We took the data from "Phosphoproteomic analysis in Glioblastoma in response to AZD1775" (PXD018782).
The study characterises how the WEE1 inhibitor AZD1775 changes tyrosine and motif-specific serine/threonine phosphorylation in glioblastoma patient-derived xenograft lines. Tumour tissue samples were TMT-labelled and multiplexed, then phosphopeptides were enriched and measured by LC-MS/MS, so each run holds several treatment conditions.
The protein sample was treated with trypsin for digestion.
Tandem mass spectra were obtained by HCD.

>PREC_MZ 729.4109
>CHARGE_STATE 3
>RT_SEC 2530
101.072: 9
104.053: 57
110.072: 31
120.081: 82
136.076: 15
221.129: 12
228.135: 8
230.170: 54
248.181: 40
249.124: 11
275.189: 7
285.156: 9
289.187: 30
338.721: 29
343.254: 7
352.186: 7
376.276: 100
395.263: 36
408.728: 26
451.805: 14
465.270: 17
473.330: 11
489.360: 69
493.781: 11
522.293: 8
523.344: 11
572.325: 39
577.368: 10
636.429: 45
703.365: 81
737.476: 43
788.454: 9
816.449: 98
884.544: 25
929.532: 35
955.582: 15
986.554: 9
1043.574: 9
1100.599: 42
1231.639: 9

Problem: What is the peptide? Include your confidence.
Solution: {"[TMT6plex]-VNEMIIGGGMAFTFLK[TMT6plex]": "99%"}

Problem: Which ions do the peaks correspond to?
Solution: Imm-M (104.053), Imm-F (120.081), int FT-CO (221.129), int IGG (228.135), intact tag (230.170), int FT (249.124), int IGGG (285.156), y(1) (376.276), y(2) (489.360), b(3) (572.325), y(3) (636.429), b(4) (703.365), y(4) (737.476), a(5) (788.454), b(5) (816.449), y(5) (884.544), b(6) (929.532), y(6) (955.582), b(7) (986.554), b(8) (1043.574), b(9) (1100.599), b(10) (1231.639)

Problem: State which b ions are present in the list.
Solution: b3, b4, b5, b6, b7, b8, b9 and b10.